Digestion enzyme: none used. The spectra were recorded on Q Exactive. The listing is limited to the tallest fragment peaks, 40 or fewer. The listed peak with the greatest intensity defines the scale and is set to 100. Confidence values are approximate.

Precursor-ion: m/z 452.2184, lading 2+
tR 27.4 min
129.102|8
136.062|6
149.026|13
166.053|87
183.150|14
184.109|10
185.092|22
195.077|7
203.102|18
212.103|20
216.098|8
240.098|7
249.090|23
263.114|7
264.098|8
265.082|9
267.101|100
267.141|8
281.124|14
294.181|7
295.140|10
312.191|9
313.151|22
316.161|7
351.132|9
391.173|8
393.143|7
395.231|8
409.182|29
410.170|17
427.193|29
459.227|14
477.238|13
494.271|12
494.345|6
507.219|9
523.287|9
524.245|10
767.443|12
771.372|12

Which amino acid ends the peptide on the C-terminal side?
Methionine, symbol M.

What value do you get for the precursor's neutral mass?
902.422 Da, obtained as 2 × (m/z − 1.00728).

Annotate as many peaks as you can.
y1 166.053
y2 267.101
y4 477.238
b2 212.103
b4 427.193
b5 524.245
y2-CH4SO 203.102
y2-H2O 249.090
y4-H2O 459.227
y7-H2O 771.372
b2-NH3 195.077
b3-H2O 281.124
b4-H2O 409.182
b4-NH3 410.170
b5-NH3 507.219
a2 184.109
int. PS 185.092
int. SQ 216.098
int. PIT-H2O 294.181
int. PSQ-H2O 295.140
int. PIT 312.191
int. PSQ 313.151
int. PSQPI 523.287

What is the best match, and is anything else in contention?
NPSQPITM(+15.99)
Probability: 99%

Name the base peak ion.
The m/z 267.101 peak is y2, meaning the last 2 residues (TM), charge 1+.

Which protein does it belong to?
Breakpoint cluster region protein (BCR, P11274), residues 1224 to 1231.